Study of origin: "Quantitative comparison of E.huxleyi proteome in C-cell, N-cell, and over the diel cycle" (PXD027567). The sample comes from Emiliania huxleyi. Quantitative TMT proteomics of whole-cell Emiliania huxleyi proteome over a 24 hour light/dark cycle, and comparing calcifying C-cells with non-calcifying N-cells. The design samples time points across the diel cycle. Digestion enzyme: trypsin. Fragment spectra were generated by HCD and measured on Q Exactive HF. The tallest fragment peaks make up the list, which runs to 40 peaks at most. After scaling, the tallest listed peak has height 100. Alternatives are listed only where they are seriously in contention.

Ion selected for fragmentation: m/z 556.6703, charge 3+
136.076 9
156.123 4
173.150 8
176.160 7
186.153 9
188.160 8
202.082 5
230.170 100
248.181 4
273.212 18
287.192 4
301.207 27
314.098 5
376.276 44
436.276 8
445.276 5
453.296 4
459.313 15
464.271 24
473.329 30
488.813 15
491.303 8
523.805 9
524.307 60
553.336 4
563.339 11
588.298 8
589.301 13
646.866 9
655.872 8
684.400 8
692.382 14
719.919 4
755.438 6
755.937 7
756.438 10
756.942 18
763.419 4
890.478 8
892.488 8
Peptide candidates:
  (+229.16)-AYVEAGK(+229.16)DK(+229.16) [almost certain]
Elemental formula: C67[13C]12H129N14[15N]3O21; Calculated monoisotopic mass: 1666.9863 Da; Explained intensity: 54%; Bond coverage: 7 of 8; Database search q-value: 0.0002
Fragment annotation: Imm-Y at 136.076, whole tag at 230.170, a1+ at 273.212, b1+ at 301.207, y1+ at 376.276, a2+ at 436.276, y4++ at 453.296, b2+ at 464.271, y5++ at 488.813, y2+ at 491.303, y6++ at 553.336, b3+ at 563.339, b8++ at 646.866, y8++ at 684.400, b4+ at 692.382, b5+ at 763.419